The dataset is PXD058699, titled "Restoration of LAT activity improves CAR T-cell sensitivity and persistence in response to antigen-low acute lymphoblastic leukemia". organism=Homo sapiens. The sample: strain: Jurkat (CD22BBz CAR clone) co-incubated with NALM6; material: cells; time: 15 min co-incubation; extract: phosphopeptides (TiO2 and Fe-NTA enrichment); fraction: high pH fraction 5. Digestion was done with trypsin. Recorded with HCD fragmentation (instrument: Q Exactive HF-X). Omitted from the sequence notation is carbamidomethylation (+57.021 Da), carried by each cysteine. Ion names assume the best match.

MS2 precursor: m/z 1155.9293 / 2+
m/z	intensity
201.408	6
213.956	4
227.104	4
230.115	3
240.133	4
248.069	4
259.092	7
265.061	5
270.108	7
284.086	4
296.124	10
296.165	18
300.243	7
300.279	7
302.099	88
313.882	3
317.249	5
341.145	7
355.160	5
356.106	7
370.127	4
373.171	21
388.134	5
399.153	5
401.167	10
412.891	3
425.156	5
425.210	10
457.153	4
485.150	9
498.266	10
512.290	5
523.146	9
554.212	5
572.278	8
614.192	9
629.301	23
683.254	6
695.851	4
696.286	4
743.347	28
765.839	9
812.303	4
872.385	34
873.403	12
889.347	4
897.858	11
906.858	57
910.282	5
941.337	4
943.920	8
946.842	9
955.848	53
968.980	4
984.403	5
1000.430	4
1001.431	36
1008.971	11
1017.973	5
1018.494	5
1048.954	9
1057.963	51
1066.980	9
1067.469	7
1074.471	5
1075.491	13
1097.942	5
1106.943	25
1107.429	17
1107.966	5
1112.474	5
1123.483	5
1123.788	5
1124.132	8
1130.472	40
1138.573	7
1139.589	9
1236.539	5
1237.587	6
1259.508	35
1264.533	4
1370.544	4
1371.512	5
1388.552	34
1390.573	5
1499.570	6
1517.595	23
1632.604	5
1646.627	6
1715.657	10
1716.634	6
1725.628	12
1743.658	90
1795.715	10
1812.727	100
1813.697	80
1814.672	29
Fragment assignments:
- y2, 296.165
- y3, 425.210
- y4, 572.278
- y5, 629.301
- y6, 743.347
- y7, 872.385
- y8, 1001.431
- y9, 1130.472
- y10, 1259.508
- y11, 1388.552
- y12, 1517.595
- y13, 1646.627
- y15^2, 955.848
- b3, 302.099
- b4, 401.167
- y8-NH3, 984.403
- y9-H2O, 1112.474
- y11-H2O, 1370.544
- y11-NH3, 1371.512
- y12-H2O, 1499.570
- y14-H3PO4, 1715.657
- y15-H3PO4, 1812.727
- y15-H3PO4^2, 906.858
- y15-H2O^2, 946.842
- b3-H2O, 284.086
- b7-H3PO4, 696.286
- a4, 373.171
- precursor-H3PO4^2, 1106.943
- int EE, 259.092
- int PS[Phospho], 265.061
- int EEE-H2O, 370.127
- int EEE, 388.134
- int PS[Phospho]EE, 523.146
Possible sequences:
  GEDVPS[Phospho]EEEEEEENGFEDR[Label:13C(6)] 0.99
Chemical formula: C83[13C]6H130N23O47P; Theoretical neutral mass: 2309.8428 Da; Explained intensity: 53%; Bond coverage: 14 of 18; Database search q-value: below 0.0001; Organism: Homo sapiens